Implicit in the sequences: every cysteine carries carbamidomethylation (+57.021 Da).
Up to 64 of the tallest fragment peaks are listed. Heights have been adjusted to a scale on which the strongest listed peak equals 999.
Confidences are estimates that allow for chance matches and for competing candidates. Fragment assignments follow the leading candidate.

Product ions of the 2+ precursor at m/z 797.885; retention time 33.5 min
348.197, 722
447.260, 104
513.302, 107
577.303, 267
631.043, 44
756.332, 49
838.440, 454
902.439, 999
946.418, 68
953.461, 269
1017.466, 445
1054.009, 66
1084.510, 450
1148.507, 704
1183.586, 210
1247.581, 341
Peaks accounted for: 577.30 -> y5, 902.44 -> y8, 1017.47 -> y9, 1148.51 -> y10, 1247.58 -> y11, 447.26 -> b4, 513.30 -> y5-64, 838.44 -> y8-64, 1084.51 -> y10-64
Likeliest peptide: SFLVMDPNNPM[Oxidation]SVK
How sure: 90%
Runners-up: none in contention
Mods: oxidation on M11; Monoisotopic mass: 1593.7531 Da; Backbone bonds with an ion: 5 of 13

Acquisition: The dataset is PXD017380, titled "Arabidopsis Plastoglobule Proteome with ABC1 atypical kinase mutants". Source organism: Arabidopsis thaliana. Sample details: strain: Col-0; time: 2.5 weeks growth; medium: soil, 16 hour photoperiod. Digestion: trypsin. Source instrument: Q Exactive.